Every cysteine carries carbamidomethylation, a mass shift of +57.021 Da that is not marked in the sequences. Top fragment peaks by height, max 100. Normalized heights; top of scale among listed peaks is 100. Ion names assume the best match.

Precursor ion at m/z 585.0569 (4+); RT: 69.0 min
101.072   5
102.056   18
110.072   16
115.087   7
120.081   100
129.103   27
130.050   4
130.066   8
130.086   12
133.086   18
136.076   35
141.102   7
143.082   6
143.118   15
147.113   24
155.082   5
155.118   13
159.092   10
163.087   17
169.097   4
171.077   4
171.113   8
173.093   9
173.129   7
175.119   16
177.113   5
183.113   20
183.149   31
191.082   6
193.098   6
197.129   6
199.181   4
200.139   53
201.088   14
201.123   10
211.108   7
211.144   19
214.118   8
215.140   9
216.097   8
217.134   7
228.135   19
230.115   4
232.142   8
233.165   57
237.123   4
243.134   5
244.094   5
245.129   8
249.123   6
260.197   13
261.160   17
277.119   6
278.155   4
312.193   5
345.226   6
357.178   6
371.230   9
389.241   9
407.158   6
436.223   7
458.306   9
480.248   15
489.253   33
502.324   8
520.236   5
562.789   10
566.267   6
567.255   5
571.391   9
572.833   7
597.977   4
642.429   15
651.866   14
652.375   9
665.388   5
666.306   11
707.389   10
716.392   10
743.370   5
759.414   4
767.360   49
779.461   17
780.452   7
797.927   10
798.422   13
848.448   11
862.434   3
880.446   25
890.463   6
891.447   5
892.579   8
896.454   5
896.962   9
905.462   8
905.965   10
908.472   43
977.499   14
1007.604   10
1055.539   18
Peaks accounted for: 102.056 (immonium E), 110.072 (immonium H), 136.076 (immonium Y), 175.119 (y1), 200.139 (a2), 211.108 (b2-NH3), 228.135 (b2), 232.142 (y2), 345.226 (y3), 357.178 (b3), 458.306 (y4), 571.391 (y5), 572.833 (y10²⁺), 642.429 (y6), 651.866 (y12²⁺), 707.389 (y13-H2O²⁺), 716.392 (y13²⁺), 797.927 (y14²⁺), 798.422 (y14²⁺ 13C), 848.448 (y15²⁺), 892.579 (y8), 896.454 (y16-H2O²⁺), 896.962 (y16-NH3²⁺), 905.462 (y16²⁺), 905.965 (y16²⁺ 13C), 1007.604 (y9)
Call: NLEAVNTYEGTHDIHALILGR picked at isotope +1 (0.85); or anything else (0.15)
Elemental formula: C102H162N30O33
Theoretical neutral mass: 2335.1921 Da
Matched intensity: 27%
Protein match: Glutaryl-CoA dehydrogenase, mitochondrial (GCDH, Q92947)
Taxon: Homo sapiens
Residues the ladder does not order: N1-L2, A4-V5, G10-T11, I14-H15

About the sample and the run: Taxonomy: Homo sapiens. Sample details: material: liver tissue; method: LC-MS/MS, Q Exactive HF. The experiment used HCD for fragmentation.